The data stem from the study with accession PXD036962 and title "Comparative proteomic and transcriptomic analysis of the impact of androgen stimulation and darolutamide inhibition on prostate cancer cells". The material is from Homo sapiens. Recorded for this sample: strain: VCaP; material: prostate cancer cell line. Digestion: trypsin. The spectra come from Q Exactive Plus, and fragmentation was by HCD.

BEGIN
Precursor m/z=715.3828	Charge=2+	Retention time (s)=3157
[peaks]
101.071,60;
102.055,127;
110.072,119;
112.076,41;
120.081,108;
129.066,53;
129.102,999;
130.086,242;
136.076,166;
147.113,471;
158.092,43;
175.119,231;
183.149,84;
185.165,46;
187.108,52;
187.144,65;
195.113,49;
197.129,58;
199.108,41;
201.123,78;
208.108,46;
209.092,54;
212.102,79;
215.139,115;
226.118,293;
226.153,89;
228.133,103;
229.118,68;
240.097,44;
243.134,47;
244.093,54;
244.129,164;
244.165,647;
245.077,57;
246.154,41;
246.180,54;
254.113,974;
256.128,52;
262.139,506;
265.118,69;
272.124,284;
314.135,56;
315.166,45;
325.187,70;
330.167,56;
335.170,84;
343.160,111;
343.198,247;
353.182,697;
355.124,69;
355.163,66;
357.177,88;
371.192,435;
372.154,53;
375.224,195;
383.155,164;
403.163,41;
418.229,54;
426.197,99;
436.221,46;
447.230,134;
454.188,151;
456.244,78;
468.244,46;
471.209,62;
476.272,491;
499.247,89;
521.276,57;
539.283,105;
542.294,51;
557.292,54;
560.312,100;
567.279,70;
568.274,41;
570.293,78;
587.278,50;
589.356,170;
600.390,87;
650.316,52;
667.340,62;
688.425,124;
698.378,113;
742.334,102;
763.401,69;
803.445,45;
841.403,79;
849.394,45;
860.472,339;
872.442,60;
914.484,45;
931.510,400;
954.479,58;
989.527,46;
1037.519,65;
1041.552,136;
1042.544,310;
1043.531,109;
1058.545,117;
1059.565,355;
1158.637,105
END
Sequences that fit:
1. [Formyl]-DKVQAGDVITIDK (highly likely)
PTMs: formylation on the N-terminus
Theoretical neutral mass: 1428.7460 Da
Mass error: +3.5 ppm
Backbone bonds with an ion: 11 of 12
Taxon: Homo sapiens
Peaks accounted for: 147.113 -> y1, 262.139 -> y2, 375.224 -> y3, 476.272 -> y4, 589.356 -> y5, 688.425 -> y6, 803.445 -> y7, 860.472 -> y8, 931.510 -> y9, 1059.565 -> y10, 1158.637 -> y11, 272.124 -> b2, 371.192 -> b3, 499.247 -> b4, 570.293 -> b5, 742.334 -> b7, 841.403 -> b8, 954.479 -> b9, 129.102 -> y1-H2O, 130.086 -> y1-NH3, 914.484 -> y9-NH3, 1041.552 -> y10-H2O, 1042.544 -> y10-NH3, 521.276 -> y10-H2O++, 254.113 -> b2-H2O, 353.182 -> b3-H2O, 1037.519 -> b10-H2O, 244.129 -> a2, 343.198 -> a3, 542.294 -> a5, 129.066 -> int. AG, 187.144 -> int. IT-CO, 197.129 -> int. IT-H2O, 201.123 -> int. ID-CO, 215.139 -> int. IT, 228.133 -> int. VQ, 229.118 -> int. ID, 244.093 -> int. AGD, 330.167 -> int. TID, 343.160 -> int. AGDV, 372.154 -> int. QAGD, 101.071 -> Q immonium